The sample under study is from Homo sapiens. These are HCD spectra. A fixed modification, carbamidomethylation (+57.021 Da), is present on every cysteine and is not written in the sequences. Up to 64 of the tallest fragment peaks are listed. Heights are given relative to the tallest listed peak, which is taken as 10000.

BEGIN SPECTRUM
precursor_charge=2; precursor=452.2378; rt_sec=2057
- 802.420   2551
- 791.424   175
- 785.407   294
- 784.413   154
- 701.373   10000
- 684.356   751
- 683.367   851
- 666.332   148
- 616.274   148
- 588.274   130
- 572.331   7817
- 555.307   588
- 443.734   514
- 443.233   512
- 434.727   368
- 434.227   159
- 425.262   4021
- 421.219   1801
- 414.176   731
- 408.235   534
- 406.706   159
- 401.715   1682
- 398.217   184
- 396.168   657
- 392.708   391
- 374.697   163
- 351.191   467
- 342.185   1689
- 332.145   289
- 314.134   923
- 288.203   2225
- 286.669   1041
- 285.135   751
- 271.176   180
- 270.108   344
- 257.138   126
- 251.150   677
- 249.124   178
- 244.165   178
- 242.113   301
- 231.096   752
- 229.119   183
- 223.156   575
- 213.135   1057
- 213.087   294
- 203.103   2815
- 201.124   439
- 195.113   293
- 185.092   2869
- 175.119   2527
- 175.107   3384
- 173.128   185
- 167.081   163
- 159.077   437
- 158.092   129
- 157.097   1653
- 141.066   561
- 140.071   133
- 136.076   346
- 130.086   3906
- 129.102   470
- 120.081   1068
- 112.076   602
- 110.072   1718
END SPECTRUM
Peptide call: TTEFHLR (99%)
Chemical formula: C40H62N12O12; Monoisotopic mass: 902.4610 Da; Precursor mass error: +0.0 ppm; Backbone bonds with an ion: 6 of 6; From protein: WD repeat-containing protein WRAP73 (WRAP73, Q9P2S5); Taxon: Homo sapiens; Observed mass: 902.461 Da
Peak assignments:
m/z 110.072: Imm-H
m/z 120.081: Imm-F
m/z 158.092: y1-NH3
m/z 175.107: a2
m/z 175.119: y1
m/z 185.092: b2-H2O
m/z 203.103: b2
m/z 213.087: internal TE-H2O
m/z 223.156: internal HL-CO
m/z 231.096: internal TE
m/z 251.150: internal HL
m/z 257.138: internal FH-CO
m/z 271.176: y2-NH3
m/z 285.135: internal FH
m/z 286.669: y4^2+
m/z 288.203: y2
m/z 314.134: b3-H2O
m/z 332.145: b3
m/z 342.185: y5-H2O^2+
m/z 351.191: y5^2+
m/z 392.708: y6-H2O^2+
m/z 396.168: internal EFH-H2O
m/z 398.217: internal FHL
m/z 401.715: y6^2+
m/z 408.235: y3-NH3
m/z 414.176: internal EFH
m/z 425.262: y3
m/z 443.233: precursor-H2O^2+
m/z 443.734: precursor-H2O^2+ 13C
m/z 555.307: y4-NH3
m/z 572.331: y4
m/z 588.274: a5
m/z 616.274: b5
m/z 683.367: y5-H2O
m/z 701.373: y5
m/z 784.413: y6-H2O
m/z 802.420: y6